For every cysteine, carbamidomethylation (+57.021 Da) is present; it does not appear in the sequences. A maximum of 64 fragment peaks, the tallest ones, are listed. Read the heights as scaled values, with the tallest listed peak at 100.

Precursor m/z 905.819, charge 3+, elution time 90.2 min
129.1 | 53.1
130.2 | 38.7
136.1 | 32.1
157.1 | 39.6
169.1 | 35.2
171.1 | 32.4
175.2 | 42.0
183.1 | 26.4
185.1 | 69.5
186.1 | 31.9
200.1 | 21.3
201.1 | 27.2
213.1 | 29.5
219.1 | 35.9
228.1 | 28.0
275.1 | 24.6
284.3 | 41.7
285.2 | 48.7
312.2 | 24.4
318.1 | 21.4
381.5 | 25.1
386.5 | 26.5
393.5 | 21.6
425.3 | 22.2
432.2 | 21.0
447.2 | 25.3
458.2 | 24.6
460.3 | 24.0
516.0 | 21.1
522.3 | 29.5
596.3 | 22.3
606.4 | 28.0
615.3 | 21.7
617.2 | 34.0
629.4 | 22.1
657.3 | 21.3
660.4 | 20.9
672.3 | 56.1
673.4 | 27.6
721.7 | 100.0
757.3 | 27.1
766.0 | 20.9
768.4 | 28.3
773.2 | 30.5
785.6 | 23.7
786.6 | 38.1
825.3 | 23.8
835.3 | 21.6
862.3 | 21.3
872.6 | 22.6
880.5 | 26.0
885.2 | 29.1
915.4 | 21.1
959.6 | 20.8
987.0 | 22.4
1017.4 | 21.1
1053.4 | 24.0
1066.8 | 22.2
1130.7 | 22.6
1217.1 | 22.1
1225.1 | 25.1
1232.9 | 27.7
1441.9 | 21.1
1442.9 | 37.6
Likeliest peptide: ALVAM(+15.99)LEGM(+15.99)VAGVPITSEEIGAQLKR
Posterior probability: 0.90
Modifications: oxidation on M5 and oxidation on M9
Molecular formula: C117H203N31O38S2
Calculated monoisotopic mass: 2714.4347 Da
Share of listed intensity explained: 32%
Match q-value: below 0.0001
From protein: Chorismate synthase (aroC, A0QWQ9)
Taxon: Mycolicibacterium smegmatis
Neutral mass: 2714.435 Da
Order taken from the database: A1-L2, A4-V10, A11-V13, P14-T16, G21-K25
Interpreted peaks: 175.2 = y1, 672.3 = y6, 785.6 = y7, 393.5 = y7++, 522.3 = y9++, 1130.7 = y10, 1441.9 = y13, 721.7 = y13++, 835.3 = y16++, 185.1 = b2, 284.3 = b3, 285.2 = y2-H2O, 768.4 = y7-NH3, 157.1 = a2 or y1-H2O, 615.3 = y5 or b6, 673.4 = y6 M+1

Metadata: Origin (species): Mycolicibacterium smegmatis. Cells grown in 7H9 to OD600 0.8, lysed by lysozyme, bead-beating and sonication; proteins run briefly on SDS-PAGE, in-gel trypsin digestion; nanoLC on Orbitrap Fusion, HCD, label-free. Sample conditions: material: whole cells; medium: Middlebrook 7H9; time: mid-exponential phase (OD600 0.8); genotype: wild type. Digestion of the proteins employed trypsin. Measurements were performed with Orbitrap Fusion as the instrument. Fragments were measured at unit resolution, so match them within 0.5 m/z.